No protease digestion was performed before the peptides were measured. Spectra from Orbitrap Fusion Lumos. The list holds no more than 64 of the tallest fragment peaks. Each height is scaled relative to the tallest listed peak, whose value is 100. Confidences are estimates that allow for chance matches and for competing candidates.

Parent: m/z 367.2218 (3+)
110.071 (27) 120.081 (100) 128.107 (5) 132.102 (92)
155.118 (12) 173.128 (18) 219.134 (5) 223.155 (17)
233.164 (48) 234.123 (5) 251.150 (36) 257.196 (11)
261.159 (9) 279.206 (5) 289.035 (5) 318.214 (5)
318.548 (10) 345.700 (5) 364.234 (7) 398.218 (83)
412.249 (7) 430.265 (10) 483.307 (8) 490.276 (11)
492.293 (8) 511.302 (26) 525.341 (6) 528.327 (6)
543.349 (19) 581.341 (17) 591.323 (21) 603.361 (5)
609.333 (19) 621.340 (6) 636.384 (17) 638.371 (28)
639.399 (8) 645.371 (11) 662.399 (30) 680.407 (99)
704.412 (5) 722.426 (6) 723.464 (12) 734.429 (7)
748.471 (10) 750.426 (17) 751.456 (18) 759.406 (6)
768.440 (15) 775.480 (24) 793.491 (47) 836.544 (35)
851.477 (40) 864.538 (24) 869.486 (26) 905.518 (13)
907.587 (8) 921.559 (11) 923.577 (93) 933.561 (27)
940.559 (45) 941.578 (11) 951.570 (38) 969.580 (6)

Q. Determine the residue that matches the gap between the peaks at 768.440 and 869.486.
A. The difference is 101.046, which corresponds to threonine (T), residue mass 101.048.

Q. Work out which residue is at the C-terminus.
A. Leucine or isoleucine, i.e. L/I.

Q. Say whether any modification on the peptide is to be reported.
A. No modification to report.

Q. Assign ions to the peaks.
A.
imm H	110.071
imm F	120.081
y1	132.102
a2	233.164
b2	261.159
int LHI	364.234
b3	398.218
a4	483.307
b4	511.302
b5	639.399
b6-H2O	750.426
b6	768.440
b7-H2O	851.477
b7	869.486

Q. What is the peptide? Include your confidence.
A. FLHIKETVL 99%

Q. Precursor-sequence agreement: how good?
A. Calc. m/z 367.2219, error -0.1 ppm.

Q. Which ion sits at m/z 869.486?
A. The identity of the m/z 869.486 peak is b7: the first 7 residues (FLHIKET), charge 1+.